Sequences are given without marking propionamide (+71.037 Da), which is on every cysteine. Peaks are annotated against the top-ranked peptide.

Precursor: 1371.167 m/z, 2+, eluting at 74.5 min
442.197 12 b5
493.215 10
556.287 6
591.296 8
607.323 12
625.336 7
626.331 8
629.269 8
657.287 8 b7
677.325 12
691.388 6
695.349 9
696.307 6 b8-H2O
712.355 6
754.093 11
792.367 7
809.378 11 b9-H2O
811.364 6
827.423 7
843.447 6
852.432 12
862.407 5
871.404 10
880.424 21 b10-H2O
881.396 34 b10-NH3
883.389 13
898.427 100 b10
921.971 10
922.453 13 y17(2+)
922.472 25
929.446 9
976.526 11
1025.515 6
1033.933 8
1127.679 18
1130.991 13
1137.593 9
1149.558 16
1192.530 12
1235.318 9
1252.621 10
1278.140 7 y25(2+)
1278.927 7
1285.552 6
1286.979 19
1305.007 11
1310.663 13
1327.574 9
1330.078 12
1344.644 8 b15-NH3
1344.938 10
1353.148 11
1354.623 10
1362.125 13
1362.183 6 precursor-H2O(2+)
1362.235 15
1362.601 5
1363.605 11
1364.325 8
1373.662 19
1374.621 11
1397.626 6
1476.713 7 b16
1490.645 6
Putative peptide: DASPANTGLAPPPTADQ(deam)YPSVVLSTDR
Estimated confidence: doubtful
Also possible: DASPANTGLAPPPTADQYPSVVLSTDR(cit) [doubtful]
The doubt is over which residue is modified.
Measured neutral mass: 2740.319 Da

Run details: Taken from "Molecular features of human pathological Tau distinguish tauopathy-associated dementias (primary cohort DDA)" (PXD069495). Organism: Homo sapiens. The sample: material: cerebral cortex; clinical group: chronic traumatic encephalopathy; extract: sarkosyl-insoluble fraction. The proteins were cleaved with trypsin. The instrument was timsTOF Pro.